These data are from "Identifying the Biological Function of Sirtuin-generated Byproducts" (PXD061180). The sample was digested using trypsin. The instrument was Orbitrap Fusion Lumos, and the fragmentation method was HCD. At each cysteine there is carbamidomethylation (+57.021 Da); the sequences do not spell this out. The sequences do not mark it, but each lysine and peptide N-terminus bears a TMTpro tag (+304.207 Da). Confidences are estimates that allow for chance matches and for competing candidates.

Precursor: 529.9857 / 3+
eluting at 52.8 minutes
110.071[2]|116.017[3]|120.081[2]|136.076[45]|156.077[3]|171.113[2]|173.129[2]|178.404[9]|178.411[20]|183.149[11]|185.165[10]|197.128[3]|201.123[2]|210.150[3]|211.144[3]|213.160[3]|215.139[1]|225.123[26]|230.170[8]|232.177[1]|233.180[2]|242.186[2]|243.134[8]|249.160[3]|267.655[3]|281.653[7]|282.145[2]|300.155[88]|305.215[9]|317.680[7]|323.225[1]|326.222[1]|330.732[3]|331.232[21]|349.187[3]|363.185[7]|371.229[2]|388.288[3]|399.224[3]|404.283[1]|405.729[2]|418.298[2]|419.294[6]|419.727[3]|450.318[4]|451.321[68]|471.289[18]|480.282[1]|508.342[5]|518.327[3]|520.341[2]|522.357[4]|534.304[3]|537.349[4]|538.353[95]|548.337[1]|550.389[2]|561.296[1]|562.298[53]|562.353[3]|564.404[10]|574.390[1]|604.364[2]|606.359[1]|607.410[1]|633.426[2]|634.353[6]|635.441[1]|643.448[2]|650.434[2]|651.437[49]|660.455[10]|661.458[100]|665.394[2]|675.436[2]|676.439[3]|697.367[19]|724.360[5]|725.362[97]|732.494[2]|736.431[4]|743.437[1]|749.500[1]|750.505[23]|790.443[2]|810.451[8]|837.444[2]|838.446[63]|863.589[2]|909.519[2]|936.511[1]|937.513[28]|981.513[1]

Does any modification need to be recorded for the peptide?
The answer is no.

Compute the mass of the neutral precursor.
1586.935 Da, which is the difference m/z − 1.00728 multiplied by 3.

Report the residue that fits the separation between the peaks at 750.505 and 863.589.
The residue matching the gap of 113.084 is leucine or isoleucine (L/I), residue mass 113.084.

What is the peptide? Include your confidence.
PCYIVISK (prob. 0.99)

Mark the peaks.
y1 451.321 | y2 538.353 | y3 651.437 | y3(2+) 326.222 | y4 750.505 | y5 863.589 | b2 562.298 | b3 725.362 | b4 838.446 | b5 937.513 | y2-H2O 520.341 | y3-H2O 633.426 | y4-H2O 732.494 | a2 534.304 | a3 697.367 | a4 810.451 | a5 909.519 | internal IS-CO 173.129 | internal IV-CO 185.165 | internal IS 201.123 | internal IV 213.160 | immonium Y 136.076 | tag ion 305.215

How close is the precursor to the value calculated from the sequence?
The mass error is +0.1 ppm, as the calculated m/z is 529.9857.

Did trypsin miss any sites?
Missed cleavages: none.

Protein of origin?
CUB domain-containing protein 1 (CDCP1, Q9H5V8), residues 55 to 62.